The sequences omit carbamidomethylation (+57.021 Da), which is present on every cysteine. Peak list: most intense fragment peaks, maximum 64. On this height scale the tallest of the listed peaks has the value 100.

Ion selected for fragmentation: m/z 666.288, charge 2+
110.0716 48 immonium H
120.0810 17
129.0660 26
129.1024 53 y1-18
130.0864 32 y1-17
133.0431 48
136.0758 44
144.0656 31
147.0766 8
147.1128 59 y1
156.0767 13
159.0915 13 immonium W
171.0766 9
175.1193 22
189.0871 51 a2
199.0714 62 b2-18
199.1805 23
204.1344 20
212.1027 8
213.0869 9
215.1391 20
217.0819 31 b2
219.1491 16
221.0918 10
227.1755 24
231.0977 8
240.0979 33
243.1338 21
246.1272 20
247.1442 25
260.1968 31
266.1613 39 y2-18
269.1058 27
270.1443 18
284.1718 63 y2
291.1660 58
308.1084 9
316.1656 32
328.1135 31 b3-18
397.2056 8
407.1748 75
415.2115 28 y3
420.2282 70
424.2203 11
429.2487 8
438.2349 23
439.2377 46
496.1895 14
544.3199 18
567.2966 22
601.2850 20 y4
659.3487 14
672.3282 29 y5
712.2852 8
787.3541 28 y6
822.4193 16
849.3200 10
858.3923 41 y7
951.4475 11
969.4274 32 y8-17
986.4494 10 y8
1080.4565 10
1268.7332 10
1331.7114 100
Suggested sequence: DTEQADAWMHK
How sure: 99%
Calculated mass: 1330.5612 Da | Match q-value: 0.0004 | Order not fixed by the main ion series: D1-T2

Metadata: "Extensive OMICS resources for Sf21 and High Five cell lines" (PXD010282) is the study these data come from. Species listed for the study: Spodoptera frugiperda and Trichoplusia ni. Conditions of this sample: strain: Sf21; material: cells; extract: tryptic peptides, high pH reversed-phase prefractionated; method: MaxQuant Andromeda peak list, HCD FTMS. For digestion, trypsin was used. Where isotope peaks gave a fragment's charge, it was converted to its singly charged m/z.